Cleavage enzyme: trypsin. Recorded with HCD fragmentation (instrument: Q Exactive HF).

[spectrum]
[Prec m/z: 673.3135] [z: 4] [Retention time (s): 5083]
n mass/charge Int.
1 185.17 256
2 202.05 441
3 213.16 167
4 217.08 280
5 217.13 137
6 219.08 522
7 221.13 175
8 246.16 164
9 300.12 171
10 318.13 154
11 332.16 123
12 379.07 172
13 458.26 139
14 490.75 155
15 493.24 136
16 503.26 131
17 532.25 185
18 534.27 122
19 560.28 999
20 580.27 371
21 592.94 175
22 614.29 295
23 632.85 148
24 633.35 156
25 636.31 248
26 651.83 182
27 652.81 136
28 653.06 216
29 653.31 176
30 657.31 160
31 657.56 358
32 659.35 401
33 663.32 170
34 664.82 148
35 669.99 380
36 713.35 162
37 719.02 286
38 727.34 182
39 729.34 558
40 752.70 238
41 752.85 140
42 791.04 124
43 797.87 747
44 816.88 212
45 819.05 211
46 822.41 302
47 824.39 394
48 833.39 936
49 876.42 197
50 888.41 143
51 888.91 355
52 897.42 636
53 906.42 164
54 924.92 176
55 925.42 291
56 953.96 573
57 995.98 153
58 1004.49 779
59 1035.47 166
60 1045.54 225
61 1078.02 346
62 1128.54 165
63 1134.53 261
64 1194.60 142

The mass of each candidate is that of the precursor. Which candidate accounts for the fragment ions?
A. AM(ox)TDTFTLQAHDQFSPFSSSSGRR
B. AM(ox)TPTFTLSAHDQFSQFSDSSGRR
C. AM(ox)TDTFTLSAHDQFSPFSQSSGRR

A, i.e. AM(ox)TDTFTLQAHDQFSPFSSSSGRR. The b and y ions that match come to 16 for A, 3 for B and 11 for C.

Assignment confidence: secure
Peak labels:
y(9)^2+	490.75
y(10)^2+	534.27
y(13)^2+	729.34
y(14)^2+	797.87
y(14)^3+	532.25
y(15)^2+	833.39
y(17)^2+	953.96
y(17)^3+	636.31
y(18)^2+	1004.49
y(18)^3+	669.99
y(19)^2+	1078.02
y(19)^3+	719.02
y(20)^2+	1128.54
y(20)^3+	752.70
y(21)^3+	791.04
b(2)	219.08
y(12)-NH3^2+	663.32
y(15)-H2O^2+	824.39
y(16)-H2O^2+	888.41
y(16)-NH3^2+	888.91
y(18)-NH3^2+	995.98
precursor-CH4SO^4+	657.31
precursor^3+	897.42
internal TD	217.08
internal TDT-H2O	300.12
internal TDT	318.13
internal FSP	332.16
precursor-CH4SO^4+ isotope	657.56